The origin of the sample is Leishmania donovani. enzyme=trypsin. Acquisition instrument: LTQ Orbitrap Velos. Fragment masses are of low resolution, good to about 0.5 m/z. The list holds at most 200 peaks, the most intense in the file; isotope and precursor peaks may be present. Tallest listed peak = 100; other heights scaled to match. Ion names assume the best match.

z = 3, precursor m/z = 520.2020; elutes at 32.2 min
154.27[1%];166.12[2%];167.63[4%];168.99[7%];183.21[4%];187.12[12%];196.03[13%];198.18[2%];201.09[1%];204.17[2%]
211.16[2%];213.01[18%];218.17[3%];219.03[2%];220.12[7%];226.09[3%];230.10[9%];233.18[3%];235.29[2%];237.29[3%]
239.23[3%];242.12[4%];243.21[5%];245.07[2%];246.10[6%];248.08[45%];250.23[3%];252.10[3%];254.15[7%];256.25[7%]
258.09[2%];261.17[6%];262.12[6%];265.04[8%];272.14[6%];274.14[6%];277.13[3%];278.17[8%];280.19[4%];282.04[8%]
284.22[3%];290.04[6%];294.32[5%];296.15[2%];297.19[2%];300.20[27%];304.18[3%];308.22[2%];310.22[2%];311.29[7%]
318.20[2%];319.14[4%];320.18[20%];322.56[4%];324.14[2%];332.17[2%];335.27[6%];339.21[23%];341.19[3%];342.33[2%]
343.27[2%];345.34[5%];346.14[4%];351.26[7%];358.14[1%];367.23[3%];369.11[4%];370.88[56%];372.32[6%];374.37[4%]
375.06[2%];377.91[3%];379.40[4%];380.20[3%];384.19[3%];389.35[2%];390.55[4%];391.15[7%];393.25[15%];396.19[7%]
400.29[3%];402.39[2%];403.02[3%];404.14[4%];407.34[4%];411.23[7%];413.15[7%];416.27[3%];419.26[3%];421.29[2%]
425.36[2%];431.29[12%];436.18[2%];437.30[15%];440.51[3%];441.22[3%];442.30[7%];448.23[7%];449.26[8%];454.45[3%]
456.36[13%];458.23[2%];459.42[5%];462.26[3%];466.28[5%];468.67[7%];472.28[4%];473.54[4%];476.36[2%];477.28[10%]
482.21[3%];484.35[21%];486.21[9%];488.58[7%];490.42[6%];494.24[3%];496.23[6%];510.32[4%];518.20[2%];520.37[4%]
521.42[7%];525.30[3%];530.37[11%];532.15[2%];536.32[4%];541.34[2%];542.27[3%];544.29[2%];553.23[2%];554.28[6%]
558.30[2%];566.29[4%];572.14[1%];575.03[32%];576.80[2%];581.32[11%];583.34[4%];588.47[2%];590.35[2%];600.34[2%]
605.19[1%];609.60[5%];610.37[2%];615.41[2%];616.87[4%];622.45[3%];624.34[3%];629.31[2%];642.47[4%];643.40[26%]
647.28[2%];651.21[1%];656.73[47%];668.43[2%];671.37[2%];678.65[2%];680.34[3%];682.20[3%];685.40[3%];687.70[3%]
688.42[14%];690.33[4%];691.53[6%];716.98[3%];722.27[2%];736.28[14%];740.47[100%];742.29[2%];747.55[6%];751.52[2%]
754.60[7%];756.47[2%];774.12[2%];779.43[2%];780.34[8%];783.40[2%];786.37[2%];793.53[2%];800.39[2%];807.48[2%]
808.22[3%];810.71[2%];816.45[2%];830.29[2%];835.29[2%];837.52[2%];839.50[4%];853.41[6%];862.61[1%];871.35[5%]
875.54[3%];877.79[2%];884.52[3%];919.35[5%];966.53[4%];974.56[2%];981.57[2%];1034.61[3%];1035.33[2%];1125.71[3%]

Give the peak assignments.
393.25 [y3+ +MSR], 530.37 [y4+ +H], 688.42 [y6+ +TG], 575.03 [y10++], 656.73 [y11++ +Y], 736.28 [y12++ +C(cam)], 248.08 [b2+ +SC(cam)], 411.23 [b3+ +Y], 525.30 [b4+ +N], 871.35 [b7+ +C(cam)GE], 230.10 [b2-H2O+]

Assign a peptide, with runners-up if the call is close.
SC(cam)YNC(cam)GETGHMSR (prob. 0.99)

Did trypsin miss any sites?
Count: 0.

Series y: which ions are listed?
y3, y4, y6, y10, y11 and y12.

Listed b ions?
b2, b3, b4 and b7.

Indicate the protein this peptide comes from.
Universal minicircle sequence binding protein (LdCL_360022400, A0A3Q8IK17), residues 87 to 99; number of other genes with the same peptide: 4.